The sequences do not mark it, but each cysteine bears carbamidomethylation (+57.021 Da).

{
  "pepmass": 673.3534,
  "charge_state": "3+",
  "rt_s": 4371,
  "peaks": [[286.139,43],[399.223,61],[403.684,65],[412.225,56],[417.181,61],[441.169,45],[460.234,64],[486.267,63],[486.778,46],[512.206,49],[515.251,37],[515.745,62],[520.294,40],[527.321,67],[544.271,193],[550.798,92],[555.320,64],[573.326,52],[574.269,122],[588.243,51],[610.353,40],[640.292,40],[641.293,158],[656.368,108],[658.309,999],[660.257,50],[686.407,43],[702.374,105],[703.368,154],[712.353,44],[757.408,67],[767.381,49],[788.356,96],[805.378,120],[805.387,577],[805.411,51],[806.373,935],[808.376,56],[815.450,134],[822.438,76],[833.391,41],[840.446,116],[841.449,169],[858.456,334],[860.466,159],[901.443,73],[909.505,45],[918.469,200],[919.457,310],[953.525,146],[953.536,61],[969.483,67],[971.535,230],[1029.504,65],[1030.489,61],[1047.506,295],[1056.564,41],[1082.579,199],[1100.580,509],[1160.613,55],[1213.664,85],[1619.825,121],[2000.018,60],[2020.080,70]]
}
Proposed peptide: GDIIKETTLEIFNT(-18.01)QDAK
Probability: 55%
Close rivals: GDIIKETTLEIFNTQD(-18.01)AK, probability 35%
The fragments leave the site open.
Observed mass: 2017.038 Da
Fragment assignments for the leading candidate: 286.139 b3; 399.223 b4; 441.169 int NT(-18.01)QD; 486.267 b9++; 515.251 y9-H2O++; 515.745 y9-NH3++; 527.321 b5; 544.271 y5; 550.798 b10++; 641.293 y6-NH3; 656.368 b6; 658.309 y6; 757.408 b7; 788.356 y7-NH3; 805.387 y7; 840.446 b8-H2O; 858.456 b8; 901.443 y8-NH3; 918.469 y8; 953.525 b9-H2O; 971.535 b9; 1029.504 y9-H2O; 1030.489 y9-NH3; 1047.506 y9; 1082.579 b10-H2O; 1100.580 b10; 1160.613 y10; 1213.664 b11; 1619.825 y14

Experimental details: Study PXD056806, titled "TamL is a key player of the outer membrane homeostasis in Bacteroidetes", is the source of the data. Derived from Flavobacterium johnsoniae. Sample conditions: medium: CYE medium. The digestion used trypsin. The data come from timsTOF Pro.